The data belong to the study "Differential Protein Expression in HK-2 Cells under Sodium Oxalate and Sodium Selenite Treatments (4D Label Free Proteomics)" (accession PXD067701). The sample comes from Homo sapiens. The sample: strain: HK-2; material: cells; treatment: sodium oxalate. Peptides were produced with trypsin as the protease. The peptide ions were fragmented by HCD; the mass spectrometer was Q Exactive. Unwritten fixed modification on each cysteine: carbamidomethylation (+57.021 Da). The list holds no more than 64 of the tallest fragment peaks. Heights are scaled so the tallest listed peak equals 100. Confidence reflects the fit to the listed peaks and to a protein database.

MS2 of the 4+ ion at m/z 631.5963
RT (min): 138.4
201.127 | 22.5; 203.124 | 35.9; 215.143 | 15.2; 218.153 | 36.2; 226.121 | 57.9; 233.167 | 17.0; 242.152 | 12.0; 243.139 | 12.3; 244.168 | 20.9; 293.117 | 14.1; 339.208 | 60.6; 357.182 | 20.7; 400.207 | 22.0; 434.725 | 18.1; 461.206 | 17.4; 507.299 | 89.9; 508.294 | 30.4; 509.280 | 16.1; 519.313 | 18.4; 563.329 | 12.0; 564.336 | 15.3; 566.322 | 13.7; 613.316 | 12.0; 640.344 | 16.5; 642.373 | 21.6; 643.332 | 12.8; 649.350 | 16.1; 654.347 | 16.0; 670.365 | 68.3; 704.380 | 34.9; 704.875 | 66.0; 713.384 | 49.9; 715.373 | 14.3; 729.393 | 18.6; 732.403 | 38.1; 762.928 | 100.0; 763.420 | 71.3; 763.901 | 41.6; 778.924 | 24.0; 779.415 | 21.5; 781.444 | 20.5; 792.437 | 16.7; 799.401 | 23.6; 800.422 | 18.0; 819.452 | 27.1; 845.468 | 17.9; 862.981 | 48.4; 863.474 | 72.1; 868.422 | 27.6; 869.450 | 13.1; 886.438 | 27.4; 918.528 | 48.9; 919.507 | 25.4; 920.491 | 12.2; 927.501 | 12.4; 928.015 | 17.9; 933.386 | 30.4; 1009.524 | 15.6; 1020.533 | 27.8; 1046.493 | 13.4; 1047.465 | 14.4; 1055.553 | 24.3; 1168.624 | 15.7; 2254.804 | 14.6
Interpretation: PQLPAYESLVQEIHHYVTSIAK
Probability: 99%
Modified residues: none
Calculated mass: 2522.3169 Da
Error: +15.5 ppm
Backbone bonds with an ion: 15 of 21
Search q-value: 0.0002
Species: Homo sapiens
Observed mass: 2522.356 Da
Labelled peaks: y2-17 (201.127), y2 (218.153), b2 (226.121), internal-QL (242.152), internal-YE (293.117), b3 (339.208), internal-VQE (357.182), internal-PAYE (461.206), b5 (507.299), y5 (519.313), y11-18^2 (640.344), y11^2 (649.350), b6 (670.365), y12-18^2 (704.380), y12-17^2 (704.875), y12^2 (713.384), y13^2 (762.928), y7 (781.444), b7 (799.401), y14^2 (819.452), y15^2 (862.981), b8-18 (868.422), b8 (886.438), y8 (918.528), y16^2 (927.501), y9 (1055.553), y10 (1168.624)